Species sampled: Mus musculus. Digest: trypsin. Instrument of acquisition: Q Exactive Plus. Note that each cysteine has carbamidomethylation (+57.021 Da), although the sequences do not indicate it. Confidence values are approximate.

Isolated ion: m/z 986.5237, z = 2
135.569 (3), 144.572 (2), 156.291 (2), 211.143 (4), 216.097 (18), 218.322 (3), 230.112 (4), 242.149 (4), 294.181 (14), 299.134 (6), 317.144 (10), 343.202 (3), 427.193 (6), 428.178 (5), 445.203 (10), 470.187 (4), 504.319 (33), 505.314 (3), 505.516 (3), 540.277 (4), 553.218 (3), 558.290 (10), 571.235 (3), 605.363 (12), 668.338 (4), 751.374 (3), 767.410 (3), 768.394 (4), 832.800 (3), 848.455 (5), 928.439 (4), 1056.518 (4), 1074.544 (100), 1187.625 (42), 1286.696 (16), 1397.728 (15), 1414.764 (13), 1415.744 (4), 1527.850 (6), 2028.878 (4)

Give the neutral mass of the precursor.
1971.033 Da, found by subtracting 1.00728 from the m/z and multiplying the difference by 2.

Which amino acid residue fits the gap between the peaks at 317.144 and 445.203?
Gap 128.059: glutamine (Q), residue mass 128.059.

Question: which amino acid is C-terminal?
K = lysine.

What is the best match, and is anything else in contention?
1) TNTQIQVLPEGGETPIFK: confident, 99%

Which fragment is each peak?
294.181,y2 +FK
504.319,y4 +PI
605.363,y5 +T
848.455,y8 +GGE
1074.544,y10 +PE
1187.625,y11 +L
1286.696,y12 +V
1414.764,y13 +Q
1527.850,y14 +I
216.097,b2 +TN
317.144,b3 +T
445.203,b4 +Q
558.290,b5 +I
1056.518,y10-H2O
1397.728,y13-NH3
299.134,b3-H2O
427.193,b4-H2O
428.178,b4-NH3
540.277,b5-H2O
668.338,b6-H2O
767.410,b7-H2O
768.394,b7-NH3
211.143,internal LP
230.112,internal TQ
242.149,internal QI
470.187,internal PEGGE
571.235,internal PEGGET